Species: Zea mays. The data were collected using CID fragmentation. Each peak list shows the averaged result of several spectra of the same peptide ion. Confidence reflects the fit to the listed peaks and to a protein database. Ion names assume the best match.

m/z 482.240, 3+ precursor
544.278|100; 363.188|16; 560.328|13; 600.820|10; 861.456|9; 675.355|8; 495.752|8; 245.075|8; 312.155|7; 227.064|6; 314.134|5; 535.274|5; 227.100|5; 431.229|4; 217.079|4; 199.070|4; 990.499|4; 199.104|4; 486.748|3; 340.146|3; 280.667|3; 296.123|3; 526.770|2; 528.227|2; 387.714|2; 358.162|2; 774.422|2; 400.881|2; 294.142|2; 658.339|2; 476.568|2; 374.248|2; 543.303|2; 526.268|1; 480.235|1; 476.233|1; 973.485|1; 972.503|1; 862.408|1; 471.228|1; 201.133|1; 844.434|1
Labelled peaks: 199.104 (PE-CO internal), 217.079 (a2), 227.064 (b2-H2O), 227.100 (PE internal), 245.075 (b2), 280.667 (y4++), 296.123 (PES-H2O internal), 314.134 (PES internal), 340.146 (b3-H2O), 358.162 (b3), 363.188 (y9+++), 374.248 (y3), 387.714 (y6++), 400.881 (y10+++), 431.229 (y7++), 476.233 (prec-H2O+++), 476.568 (prec-NH3+++), 486.748 (y8-H2O++), 495.752 (y8++), 528.227 (PESVD internal), 535.274 (y9-H2O++), 543.303 (y4-NH3), 544.278 (y9++), 560.328 (y4), 600.820 (y10++), 658.339 (y11++), 675.355 (y5), 774.422 (y6), 844.434 (y7-NH3), 861.456 (y7), 990.499 (y8)
Best hit: EDLPESVDWRAK (very strong)
Monoisotopic mass: 1443.6994 Da; Share of listed intensity explained: 91%; Cleavages seen: 9 of 11